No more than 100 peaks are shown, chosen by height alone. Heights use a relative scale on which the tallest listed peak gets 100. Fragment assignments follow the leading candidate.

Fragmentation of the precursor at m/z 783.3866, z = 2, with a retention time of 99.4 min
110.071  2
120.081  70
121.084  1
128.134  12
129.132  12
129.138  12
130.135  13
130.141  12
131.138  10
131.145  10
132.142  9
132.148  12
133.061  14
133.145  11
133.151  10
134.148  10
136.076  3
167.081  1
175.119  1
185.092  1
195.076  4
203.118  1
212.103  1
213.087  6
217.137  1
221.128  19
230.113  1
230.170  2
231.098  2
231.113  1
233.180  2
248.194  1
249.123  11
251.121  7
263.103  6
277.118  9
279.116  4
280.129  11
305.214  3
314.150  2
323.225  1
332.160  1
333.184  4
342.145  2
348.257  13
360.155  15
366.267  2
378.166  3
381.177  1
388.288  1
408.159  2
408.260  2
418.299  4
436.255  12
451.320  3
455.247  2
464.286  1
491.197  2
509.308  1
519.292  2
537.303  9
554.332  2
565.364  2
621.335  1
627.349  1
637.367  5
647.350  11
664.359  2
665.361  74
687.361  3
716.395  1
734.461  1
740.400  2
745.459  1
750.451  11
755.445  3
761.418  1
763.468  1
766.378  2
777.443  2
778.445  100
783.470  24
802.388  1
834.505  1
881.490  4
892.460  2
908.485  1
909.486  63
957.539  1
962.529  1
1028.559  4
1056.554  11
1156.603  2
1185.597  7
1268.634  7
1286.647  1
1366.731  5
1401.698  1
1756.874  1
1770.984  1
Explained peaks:
280.129: y_2 +FN
381.177: y_3 +T
436.255: b_1 +(+304.21)-M
537.303: b_2 +T
665.361: b_3 +Q
778.445: b_4 +I
909.486: b_5 +M
1056.554: b_6 +F
1185.597: b_7 +E
1286.647: b_8 +T
263.103: y_2-NH3
519.292: b_2-H2O
647.350: b_3-H2O
761.418: b_4-NH3
892.460: b_5-NH3
1268.634: b_8-H2O
408.260: a_1
509.308: a_2
637.367: a_3
750.451: a_4
881.490: a_5
1028.559: a_6
212.103: TQ-H2O internal
213.087: ET-H2O internal
221.128: TF-CO internal
230.113: TQ internal
231.098: ET internal
231.113: TF-H2O internal
249.123: TF internal
251.121: MF-CO internal
277.118: FE internal
279.116: MF internal
360.155: FET-H2O internal
378.166: FET internal
408.159: MFE internal
120.081: F immonium
305.214: intact tag
128.134: reporter
129.132: reporter
129.138: reporter
130.135: reporter
130.141: reporter
131.138: reporter
131.145: reporter
132.142: reporter
132.148: reporter
133.145: reporter
133.151: reporter
134.148: reporter
121.084: F immonium M+1
Matches:
* (+304.21)-MTQIMFETFN (confidence 0.99)
Mods: a TMTpro tag on the N-terminus
Chemical formula: C64[13C]7H109N13[15N]2O20S2
Matched intensity: 82%
Measured neutral mass: 1564.759 Da
Cleavage: one end was not made by the enzyme

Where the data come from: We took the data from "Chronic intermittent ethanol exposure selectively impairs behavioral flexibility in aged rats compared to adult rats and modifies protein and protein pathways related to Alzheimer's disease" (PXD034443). Organism(s): Rattus norvegicus. The proteins were cleaved with trypsin. The peptides were measured on Q Exactive HF.